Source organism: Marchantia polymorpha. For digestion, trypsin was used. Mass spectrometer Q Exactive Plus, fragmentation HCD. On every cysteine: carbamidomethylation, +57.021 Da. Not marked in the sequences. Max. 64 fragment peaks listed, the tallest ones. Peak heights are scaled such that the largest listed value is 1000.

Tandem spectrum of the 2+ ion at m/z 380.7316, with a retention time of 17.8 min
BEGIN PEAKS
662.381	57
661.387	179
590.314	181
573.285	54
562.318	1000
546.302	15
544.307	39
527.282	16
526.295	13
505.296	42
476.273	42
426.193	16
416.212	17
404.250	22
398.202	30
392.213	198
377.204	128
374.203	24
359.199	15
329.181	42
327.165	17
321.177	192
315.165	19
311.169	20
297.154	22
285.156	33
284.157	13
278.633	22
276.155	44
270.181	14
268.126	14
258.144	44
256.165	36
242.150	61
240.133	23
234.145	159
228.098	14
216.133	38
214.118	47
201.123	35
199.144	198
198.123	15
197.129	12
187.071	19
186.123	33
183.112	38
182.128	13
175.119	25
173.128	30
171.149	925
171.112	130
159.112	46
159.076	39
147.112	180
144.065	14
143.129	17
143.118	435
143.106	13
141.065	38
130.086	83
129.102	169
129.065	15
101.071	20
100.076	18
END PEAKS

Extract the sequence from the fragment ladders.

The precursor ion (m/z 380.7316, charge 2+) has a neutral mass of 759.449 Da.

y series, C-terminal residue first, counted from water plus a proton (19.018):
y1 147.112: +128.094 = K
y2 234.145: +87.033 = S
y3 321.177: +87.032 = S
y4 392.213: +71.036 = A
y5 505.296: +113.083 = L/I
y6 562.318: +57.022 = G
y7 661.387: +99.069 = V
From the last y ion up to MH+: 99.07 = V

b ladder, starting at 1.007 for a proton, read from the N-terminus:
b2 199.144: +198.137 = a gap consistent with V + V
b3 256.165: +57.021 = G

Record: peptide VVGIASSK, matched; mass 759.449 Da, calculated. The steps do not tell L from I, so the letters chosen there are not shown by the ladders.

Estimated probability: 99%
Labelled peaks: y1-H2O 129.10; y1-NH3 130.09; int. AS-H2O 141.07; int. GI-CO 143.12; y1 147.11; int. AS 159.08; int. GI 171.11; a2 171.15; b2 199.14; y2-H2O 216.13; y2 234.15; int. GIA 242.15; b3 256.17; int. VGI 270.18; y3 321.18; int. GIAS 329.18; y4-H2O 374.20; y4 392.21; y5 505.30; y6-H2O 544.31; y6 562.32; y7 661.39